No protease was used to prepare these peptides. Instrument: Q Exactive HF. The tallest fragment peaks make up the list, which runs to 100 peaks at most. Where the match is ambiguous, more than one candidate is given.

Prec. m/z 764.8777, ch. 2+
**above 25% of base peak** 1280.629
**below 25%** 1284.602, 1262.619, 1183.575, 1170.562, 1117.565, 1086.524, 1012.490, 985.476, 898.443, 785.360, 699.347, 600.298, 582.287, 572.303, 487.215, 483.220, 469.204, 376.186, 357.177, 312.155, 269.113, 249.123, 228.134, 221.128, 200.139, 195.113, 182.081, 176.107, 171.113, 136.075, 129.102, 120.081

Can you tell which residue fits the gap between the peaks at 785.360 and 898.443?
For a gap of 113.083, the match is leucine or isoleucine (L/I), with residue mass 113.084.

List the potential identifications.
FTPPTSLTRAGMSY
Confidence: almost certain

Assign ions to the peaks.
y1 (182.081) | y2 (269.113) | y7 (785.360) | y8 (898.443) | y9 (985.476) | y10 (1086.524) | y11 (1183.575) | y12 (1280.629) | b2 (249.123) | y12-H2O (1262.619) | a2 (221.128) | int. PP (195.113) | imm F (120.081) | imm Y (136.075)

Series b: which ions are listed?
b2.

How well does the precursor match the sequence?
Expected m/z 764.8769; deviation +1.1 ppm.

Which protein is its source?
Coiled-coil domain-containing protein 6 (CCDC6, Q16204, Homo sapiens), residues 379 to 392.

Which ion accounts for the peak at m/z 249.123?
m/z 249.123 is identified as b2, representing the first 2 residues (FT), charge 1+.